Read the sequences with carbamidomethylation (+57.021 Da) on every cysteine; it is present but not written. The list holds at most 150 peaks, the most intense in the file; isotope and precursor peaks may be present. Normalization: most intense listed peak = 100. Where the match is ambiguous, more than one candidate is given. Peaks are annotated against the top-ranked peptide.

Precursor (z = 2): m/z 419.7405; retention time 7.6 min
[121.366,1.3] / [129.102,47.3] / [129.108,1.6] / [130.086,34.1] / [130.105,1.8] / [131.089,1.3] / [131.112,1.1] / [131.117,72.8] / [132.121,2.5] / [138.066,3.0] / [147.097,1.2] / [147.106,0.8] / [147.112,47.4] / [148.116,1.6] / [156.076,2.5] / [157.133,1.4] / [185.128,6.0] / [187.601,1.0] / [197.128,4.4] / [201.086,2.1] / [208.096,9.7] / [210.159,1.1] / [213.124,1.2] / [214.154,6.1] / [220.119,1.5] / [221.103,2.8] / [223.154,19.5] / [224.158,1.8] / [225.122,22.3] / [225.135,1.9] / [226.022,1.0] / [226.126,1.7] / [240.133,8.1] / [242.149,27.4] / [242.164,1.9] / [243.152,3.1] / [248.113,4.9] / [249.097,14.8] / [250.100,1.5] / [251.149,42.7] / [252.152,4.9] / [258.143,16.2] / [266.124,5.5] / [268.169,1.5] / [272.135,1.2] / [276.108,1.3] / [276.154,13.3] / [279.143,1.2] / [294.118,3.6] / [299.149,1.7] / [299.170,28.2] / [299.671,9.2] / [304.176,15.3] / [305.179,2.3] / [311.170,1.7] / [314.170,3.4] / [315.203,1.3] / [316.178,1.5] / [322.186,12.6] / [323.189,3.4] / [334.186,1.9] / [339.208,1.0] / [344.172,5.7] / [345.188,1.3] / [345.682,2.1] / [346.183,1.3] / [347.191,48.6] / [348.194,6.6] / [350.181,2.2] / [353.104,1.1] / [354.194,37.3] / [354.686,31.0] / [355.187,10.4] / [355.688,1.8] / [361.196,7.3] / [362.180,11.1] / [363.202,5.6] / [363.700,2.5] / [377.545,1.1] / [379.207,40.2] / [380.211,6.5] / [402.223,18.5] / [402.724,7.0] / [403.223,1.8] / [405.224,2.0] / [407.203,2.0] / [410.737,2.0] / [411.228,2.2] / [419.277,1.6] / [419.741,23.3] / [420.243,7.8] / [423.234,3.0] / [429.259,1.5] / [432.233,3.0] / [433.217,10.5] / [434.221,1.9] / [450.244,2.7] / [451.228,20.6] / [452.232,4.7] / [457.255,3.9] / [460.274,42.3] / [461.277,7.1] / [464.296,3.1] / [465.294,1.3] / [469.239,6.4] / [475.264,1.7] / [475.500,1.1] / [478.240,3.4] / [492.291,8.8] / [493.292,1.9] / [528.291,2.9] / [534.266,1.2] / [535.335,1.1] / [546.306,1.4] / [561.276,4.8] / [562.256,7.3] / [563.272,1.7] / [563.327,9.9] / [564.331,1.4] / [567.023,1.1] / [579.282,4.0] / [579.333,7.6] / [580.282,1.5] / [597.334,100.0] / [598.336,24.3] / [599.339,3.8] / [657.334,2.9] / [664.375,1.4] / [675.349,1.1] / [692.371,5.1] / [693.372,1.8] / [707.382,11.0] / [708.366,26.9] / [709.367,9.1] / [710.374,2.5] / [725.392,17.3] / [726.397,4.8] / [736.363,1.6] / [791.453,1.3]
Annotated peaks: 147.112 (y1+ +K); 276.154 (y2+ +E); 347.191 (y3+ +A); 460.274 (y4+ +L); 597.334 (y5+ +H); 299.170 (y5++); 725.392 (y6+ +Q); 363.202 (y6++); 242.149 (b2+ +LQ); 379.207 (b3+ +H); 492.291 (b4+ +L); 563.327 (b5+ +A); 692.371 (b6+ +E); 129.102 (y1-H2O+); 130.086 (y1-NH3+); 258.143 (y2-H2O+); 707.382 (y6-H2O+); 708.366 (y6-NH3+); 354.194 (y6-H2O++); 354.686 (y6-NH3++); 225.122 (b2-NH3+); 361.196 (b3-H2O+); 362.180 (b3-NH3+); 475.264 (b4-NH3+); 546.306 (b5-NH3+); 675.349 (b6-NH3+); 214.154 (a2+); 464.296 (a4+); 535.335 (a5+); 664.375 (a6+); 410.737 (p-H2O++); 411.228 (p-NH3++); 419.741 (p++); 157.133 (internal-LA-CO); 185.128 (internal-LA); 201.086 (internal-AE); 223.154 (internal-HL-CO); 251.149 (internal-HL); 266.124 (internal-QH); 314.170 (internal-LAE); 322.186 (internal-HLA); 450.244 (internal-QHLA); 451.228 (internal-HLAE); 130.105 (y1-H2O+ iso1); 131.089 (y1-NH3+ iso1); 148.116 (y1+ iso1); 224.158 (internal-HL-CO iso1); 226.126 (b2-NH3+ iso1); 243.152 (b2+ iso1); 252.152 (internal-HL iso1); 299.671 (y5++ iso1); 323.189 (internal-HLA iso1); 348.194 (y3+ iso1); 355.187 (y6-NH3++ iso1); 355.688 (y6-NH3++ iso2); 363.700 (y6++ iso1); 380.211 (b3+ iso1); 420.243 (p++ iso1); 452.232 (internal-HLAE iso1); 461.277 (y4+ iso1); 465.294 (a4+ iso1); 493.292 (b4+ iso1); 564.331 (b5+ iso1); 598.336 (y5+ iso1); 599.339 (y5+ iso2); 693.372 (b6+ iso1); 709.367 (y6-NH3+ iso1); 710.374 (y6-NH3+ iso2); 726.397 (y6+ iso1)
Possible identities:
1. LQHLAEK, probability 0.99
Formula: C37H63N11O11
Precursor error: -5.2 ppm
Bonds covered: 6 of 6
Source protein: Alpha-actinin-3 (Actn3, O88990)
Taxon: Mus musculus
Observed mass: 837.466 Da

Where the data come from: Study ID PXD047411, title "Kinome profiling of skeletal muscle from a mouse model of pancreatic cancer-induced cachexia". The sample under study is from Mus musculus. Recorded for this sample: strain: C57BL/6J; material: quadriceps muscle; extract: multiplexed kinase inhibitor bead enrichment. The sample was digested using trypsin. Note that the data were acquired on Q Exactive HF with HCD fragmentation.